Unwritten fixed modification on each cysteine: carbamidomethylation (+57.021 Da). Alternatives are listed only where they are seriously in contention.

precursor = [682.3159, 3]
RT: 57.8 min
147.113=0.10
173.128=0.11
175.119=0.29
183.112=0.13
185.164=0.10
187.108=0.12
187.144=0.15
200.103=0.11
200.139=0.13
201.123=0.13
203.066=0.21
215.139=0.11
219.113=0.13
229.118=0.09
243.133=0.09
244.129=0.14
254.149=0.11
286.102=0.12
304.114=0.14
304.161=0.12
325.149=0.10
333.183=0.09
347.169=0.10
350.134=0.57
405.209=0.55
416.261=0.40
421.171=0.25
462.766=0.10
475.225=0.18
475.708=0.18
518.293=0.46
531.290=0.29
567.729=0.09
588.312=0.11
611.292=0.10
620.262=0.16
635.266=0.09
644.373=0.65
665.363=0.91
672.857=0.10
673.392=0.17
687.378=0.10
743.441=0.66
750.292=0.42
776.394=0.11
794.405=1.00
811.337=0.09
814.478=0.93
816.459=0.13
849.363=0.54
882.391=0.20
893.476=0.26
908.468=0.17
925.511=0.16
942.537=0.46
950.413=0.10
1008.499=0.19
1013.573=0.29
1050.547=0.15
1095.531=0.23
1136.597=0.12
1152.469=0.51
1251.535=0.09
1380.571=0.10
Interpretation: KFDDEDVTSDVEFLTER, probability 99%
Modifications: none
Molecular formula: C88H133N21O35
Monoisotopic mass: 2043.9273 Da
Matched intensity: 48%
Backbone bonds with an ion: 12 of 16
Precursor neutral mass: 2043.926 Da
Explained peaks: {"173.128": "internal VT-CO", "175.119": "y1+", "183.112": "internal VT-H2O", "187.144": "internal LT-CO", "201.123": "internal VT", "215.139": "internal LT", "229.118": "internal VE", "286.102": "internal TSD-H2O", "304.114": "internal TSD", "304.161": "y2+", "333.183": "y5++", "405.209": "y3+", "475.708": "b8++", "518.293": "y4+", "567.729": "b10-H2O++", "635.266": "b5+", "665.363": "y5+", "750.292": "b6+", "776.394": "y6-H2O+", "794.405": "y6+", "849.363": "b7+", "893.476": "y7+", "950.413": "b8+", "1008.499": "y8+", "1095.531": "y9+", "1152.469": "b10+", "1251.535": "b11+", "1380.571": "b12+"}
Likely also present: SDFAQAVIDAGIR [z=2] - b2+ 203.066, b3+ 350.134, y4+ 416.261, b4+ 421.171, y5+ 531.290, b6+ 620.262, y6+ 644.373, y7+ 743.441, y8+ 814.478, y9+ 942.537, y10+ 1013.573

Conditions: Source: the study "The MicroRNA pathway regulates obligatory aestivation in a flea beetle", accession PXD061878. Sample species: Psylliodes chrysocephalus. Sample details: material: whole body, adult females (pool of 4). enzyme=trypsin. The peptide ions were fragmented by HCD; the mass spectrometer was Q Exactive.